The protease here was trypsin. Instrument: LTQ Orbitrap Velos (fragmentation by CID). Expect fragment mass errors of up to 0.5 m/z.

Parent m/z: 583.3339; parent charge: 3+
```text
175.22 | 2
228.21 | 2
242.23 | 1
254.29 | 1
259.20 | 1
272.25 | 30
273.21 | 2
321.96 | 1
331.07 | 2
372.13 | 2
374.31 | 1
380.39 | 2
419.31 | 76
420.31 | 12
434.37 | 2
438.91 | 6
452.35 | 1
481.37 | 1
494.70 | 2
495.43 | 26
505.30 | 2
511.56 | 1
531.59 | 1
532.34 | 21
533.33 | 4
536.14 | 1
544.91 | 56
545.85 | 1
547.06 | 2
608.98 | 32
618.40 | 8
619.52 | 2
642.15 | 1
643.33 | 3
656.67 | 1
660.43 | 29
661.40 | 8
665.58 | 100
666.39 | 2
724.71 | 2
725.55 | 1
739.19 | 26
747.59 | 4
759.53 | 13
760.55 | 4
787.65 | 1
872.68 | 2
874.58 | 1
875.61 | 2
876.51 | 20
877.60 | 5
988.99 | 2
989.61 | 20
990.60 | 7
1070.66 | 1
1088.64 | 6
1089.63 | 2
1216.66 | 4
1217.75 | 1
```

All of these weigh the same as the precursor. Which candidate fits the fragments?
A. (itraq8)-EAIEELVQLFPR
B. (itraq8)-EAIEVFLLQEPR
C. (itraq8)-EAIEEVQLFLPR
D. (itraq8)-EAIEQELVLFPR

A. b and y ions matched in the spectrum: 17 for A, 8 for B, 10 for C and 10 for D.

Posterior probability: 0.99
Ion assignments: 175.22 = y1 | 272.25 = y2 | 419.31 = y3 | 420.31 = y3 M+1 | 434.37 = b1 | 438.91 = b5^2 | 495.43 = b6^2 | 505.30 = b2 | 532.34 = y4 | 533.33 = y4 M+1 | 544.91 = b7^2 | 608.98 = b8^2 | 618.40 = b3 | 619.52 = b3 M+1 | 643.33 = y5-NH3 | 660.43 = y5 | 661.40 = y5 M+1 | 665.58 = b9^2 | 739.19 = b10^2 | 747.59 = b4 | 759.53 = y6 | 760.55 = y6 M+1 | 872.68 = y7 | 876.51 = b5 | 877.60 = b5 M+1 | 989.61 = b6 | 990.60 = b6 M+1 | 1088.64 = b7 | 1089.63 = b7 M+1 | 1216.66 = b8 | 1217.75 = b8 M+1